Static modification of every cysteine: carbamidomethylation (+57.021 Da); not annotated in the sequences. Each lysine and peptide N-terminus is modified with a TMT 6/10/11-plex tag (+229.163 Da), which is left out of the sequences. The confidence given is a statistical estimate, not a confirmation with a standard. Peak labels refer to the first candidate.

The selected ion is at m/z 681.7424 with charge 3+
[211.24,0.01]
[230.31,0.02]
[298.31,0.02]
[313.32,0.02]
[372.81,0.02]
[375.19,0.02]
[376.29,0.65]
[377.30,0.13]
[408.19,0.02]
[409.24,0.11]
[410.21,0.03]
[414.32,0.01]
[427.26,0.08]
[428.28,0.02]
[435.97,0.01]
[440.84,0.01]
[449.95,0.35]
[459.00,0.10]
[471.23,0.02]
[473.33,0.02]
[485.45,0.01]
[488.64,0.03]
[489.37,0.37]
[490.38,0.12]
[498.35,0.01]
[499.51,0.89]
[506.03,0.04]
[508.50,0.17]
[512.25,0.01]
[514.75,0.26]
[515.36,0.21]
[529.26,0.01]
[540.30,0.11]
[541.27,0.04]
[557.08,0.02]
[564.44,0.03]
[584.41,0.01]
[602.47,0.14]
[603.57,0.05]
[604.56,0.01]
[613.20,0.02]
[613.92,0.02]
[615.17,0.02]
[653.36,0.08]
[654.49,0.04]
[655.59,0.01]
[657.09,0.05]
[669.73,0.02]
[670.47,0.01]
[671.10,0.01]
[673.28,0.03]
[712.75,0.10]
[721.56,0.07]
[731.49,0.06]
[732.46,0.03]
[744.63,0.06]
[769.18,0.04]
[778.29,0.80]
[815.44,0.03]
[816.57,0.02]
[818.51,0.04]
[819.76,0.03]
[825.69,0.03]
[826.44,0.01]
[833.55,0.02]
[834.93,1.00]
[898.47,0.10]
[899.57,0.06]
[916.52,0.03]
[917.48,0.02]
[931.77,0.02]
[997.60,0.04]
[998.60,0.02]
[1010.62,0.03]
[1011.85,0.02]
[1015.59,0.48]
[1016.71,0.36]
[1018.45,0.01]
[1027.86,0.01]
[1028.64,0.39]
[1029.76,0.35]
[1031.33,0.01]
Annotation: 376.29 = y1, 489.37 = y2, 602.47 = y3, 731.49 = y4, 818.51 = y5, 1028.64 = y7, 514.75 = y7(2+), 564.44 = y8(2+), 673.28 = b5, 916.52 = b8, 459.00 = b8(2+), 1015.59 = b9, 508.50 = b9(2+), 657.09 = b12(2+), 721.56 = b13(2+), 778.29 = b14(2+), 834.93 = b15(2+), 1010.62 = y7-18, 898.47 = b8-18, 449.95 = b8-18(2+), 997.60 = b9-18, 499.51 = b9-18(2+), 377.30 = y1 13C, 490.38 = y2 13C, 603.57 = y3 13C, 732.46 = y4 13C, 899.57 = b8-18 13C, 917.48 = b8 13C, 998.60 = b9-18 13C, 1016.71 = b9 13C
Candidate sequences:
1. ALDSGAATVPLSELLK	confident, 99%
Mods: only the fixed ones
Precursor mass error: +1.2 ppm
Intensity explained: 78%
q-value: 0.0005
Source protein: Pyruvate:ferredoxin oxidoreductase (PAPYR_13313, A0ABQ8U3Y7)
Location: 88-103
Measured neutral mass: 2042.205 Da
Termini: one end was not made by the enzyme
Residues whose order the peaks leave open: A1-G5, A6-T8, P10-L11

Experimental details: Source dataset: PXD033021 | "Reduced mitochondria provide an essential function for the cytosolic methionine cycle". This sample is of Paratrimastix pyriformis origin. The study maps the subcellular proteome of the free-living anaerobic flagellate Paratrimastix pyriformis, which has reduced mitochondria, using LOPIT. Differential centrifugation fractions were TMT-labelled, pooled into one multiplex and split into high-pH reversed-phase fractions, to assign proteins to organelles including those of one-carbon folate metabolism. Sample details: material: cells; tmt channels: differential centrifugation subcellular fractions (LOPIT). The digestion used trypsin. MS instrument: Orbitrap Fusion | fragmentation: CID. Expect fragment mass errors of up to 0.5 m/z.